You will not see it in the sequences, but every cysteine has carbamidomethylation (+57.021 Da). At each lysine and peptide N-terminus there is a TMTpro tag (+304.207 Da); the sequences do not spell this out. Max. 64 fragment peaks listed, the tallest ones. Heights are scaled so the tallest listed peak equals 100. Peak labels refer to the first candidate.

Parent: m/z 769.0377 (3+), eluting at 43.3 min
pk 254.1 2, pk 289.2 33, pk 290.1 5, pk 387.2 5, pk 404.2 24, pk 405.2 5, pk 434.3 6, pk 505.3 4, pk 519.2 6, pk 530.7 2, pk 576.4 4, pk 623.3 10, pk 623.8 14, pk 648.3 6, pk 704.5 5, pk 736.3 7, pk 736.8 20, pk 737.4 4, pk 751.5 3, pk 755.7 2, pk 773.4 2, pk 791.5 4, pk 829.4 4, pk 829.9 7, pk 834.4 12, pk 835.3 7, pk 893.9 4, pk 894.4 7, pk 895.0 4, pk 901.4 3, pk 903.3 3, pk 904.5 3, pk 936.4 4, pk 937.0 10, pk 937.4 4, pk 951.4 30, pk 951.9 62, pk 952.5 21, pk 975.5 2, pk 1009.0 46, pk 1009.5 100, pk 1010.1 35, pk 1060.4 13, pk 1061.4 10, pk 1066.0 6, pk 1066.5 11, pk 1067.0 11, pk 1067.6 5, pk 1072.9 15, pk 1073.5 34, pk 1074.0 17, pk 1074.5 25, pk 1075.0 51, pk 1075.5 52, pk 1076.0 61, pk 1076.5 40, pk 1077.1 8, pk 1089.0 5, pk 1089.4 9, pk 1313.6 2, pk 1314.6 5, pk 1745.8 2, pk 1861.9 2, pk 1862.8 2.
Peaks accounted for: y3 +GGR (289.2) | y4 +D (404.2) | y5 +D (519.2) | y6 +E (648.3) | y8 +GE (834.4) | y10 +PE (1060.4) | y10^2 (530.7) | y19^2 (936.4) | b1 +E (434.3) | b2 +A (505.3) | b3 +A (576.4) | b4 +Q (704.5) | b5 +S (791.5) | b6 +L (904.5) | b7 +A (975.5) | b9 +GG (1089.4) | b10^2 +R (623.8) | b12^2 +PE (736.8) | b14^2 +GE (829.4) | b15^2 +E (893.9) | b16^2 +D (951.9) | b17^2 +D (1009.0) | b19^2 +GG (1066.5) | y4-NH3 (387.2) | y13-NH3 (1313.6) | b5-H2O (773.4) | y4 M+1 (405.2) | y8 M+1 (835.3) | y10 M+1 (1061.4)
Candidate: EAAQSLAGGRPEGEEDDGGR
How sure: confident
Competing matches: n/a
Modified residues: only the fixed ones; Molecular formula: C86[13C]7H150N28[15N]2O38; Precursor error: +0.4 ppm; Intensity explained: 35%; Protein match: Putative hydrolase (KY5_4448, A0A291QD76); Organism: Streptomyces formicae; Neutral mass: 2304.091 Da; Order not shown by the fragments: P11-E12, G13-E14

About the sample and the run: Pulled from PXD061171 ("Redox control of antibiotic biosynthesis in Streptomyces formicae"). The specimen is from Streptomyces formicae. Digested with trypsin. Setup: Orbitrap Eclipse, CID. The fragment scans are low resolution (about ±0.5 m/z).